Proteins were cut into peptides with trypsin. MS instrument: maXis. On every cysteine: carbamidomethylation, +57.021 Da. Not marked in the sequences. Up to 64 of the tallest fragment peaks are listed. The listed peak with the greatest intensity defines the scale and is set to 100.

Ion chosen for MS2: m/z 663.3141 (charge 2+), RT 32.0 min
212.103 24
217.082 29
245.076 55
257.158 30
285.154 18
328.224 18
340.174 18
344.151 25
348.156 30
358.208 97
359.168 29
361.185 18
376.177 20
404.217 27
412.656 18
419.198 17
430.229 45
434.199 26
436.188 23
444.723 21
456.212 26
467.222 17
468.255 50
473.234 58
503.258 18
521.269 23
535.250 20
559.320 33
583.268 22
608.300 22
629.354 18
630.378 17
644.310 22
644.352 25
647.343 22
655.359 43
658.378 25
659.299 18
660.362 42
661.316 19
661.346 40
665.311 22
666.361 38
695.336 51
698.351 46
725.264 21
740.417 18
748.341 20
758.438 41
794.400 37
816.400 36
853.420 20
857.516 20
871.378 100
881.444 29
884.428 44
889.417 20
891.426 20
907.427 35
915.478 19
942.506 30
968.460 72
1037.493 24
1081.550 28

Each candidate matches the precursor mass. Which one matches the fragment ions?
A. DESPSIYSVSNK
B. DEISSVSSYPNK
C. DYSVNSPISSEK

Option B: DEISSVSSYPNK. Compare the matched b and y ions: 2 for A, 9 for B and 1 for C.

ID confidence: confident, 99%
Fragment annotation:
358.21 → y3
968.46 → y9
245.08 → b2
695.34 → y6
794.40 → y7
348.16 → internal SYP
881.44 → y8
217.08 → a2
1081.55 → y10
521.27 → y4
608.30 → y5
503.26 → y4-H2O